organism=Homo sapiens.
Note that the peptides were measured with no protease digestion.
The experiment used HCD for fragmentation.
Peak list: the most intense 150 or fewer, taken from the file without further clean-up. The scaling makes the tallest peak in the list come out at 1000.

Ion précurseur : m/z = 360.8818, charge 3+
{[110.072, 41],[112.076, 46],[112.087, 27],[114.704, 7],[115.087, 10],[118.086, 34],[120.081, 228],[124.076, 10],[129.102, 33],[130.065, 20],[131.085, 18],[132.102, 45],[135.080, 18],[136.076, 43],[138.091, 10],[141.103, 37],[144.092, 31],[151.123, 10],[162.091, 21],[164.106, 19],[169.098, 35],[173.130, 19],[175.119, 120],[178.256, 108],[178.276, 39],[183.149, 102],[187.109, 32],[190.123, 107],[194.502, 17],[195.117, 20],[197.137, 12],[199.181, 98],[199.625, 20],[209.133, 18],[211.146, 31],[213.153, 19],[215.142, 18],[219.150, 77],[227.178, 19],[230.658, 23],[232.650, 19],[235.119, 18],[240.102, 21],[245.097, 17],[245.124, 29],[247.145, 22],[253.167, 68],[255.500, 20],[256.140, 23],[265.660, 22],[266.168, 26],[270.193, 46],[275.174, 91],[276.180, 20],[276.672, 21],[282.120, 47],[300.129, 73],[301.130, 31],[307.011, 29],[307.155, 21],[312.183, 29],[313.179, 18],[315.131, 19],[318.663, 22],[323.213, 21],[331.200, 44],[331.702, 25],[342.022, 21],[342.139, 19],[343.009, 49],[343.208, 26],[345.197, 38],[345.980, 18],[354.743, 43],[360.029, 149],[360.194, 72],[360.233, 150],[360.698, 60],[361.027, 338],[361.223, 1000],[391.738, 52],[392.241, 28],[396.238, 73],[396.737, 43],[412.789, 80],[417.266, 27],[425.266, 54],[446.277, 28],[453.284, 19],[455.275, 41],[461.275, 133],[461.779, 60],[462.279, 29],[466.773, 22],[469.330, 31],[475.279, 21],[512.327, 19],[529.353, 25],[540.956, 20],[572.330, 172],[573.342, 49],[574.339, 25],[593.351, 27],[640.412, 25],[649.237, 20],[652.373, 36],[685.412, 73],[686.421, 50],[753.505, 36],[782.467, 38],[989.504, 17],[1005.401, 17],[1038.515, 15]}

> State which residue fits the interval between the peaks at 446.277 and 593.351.
Spacing 147.074 -> phenylalanine (F), residue mass 147.068.

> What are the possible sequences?
1. LRFAFRASL	99%

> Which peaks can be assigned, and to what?
132.102: y1
446.277: y4
593.351: y5
270.193: b2
417.266: b3
209.133: b3^2+
396.238: b6^2+
475.279: b8^2+
253.167: b2-NH3
112.087: immonium R-NH3
120.081: immonium F
396.737: b6^2+ iso1

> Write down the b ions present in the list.
b2, b3, b6 and b8.

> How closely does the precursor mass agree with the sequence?
The m/z should be 360.8819 in theory, so the error is -0.4 ppm.

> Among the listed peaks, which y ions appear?
y1, y4 and y5.

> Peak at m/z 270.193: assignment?
m/z 270.193 represents b2, namely the first 2 residues (LR), charge 1+.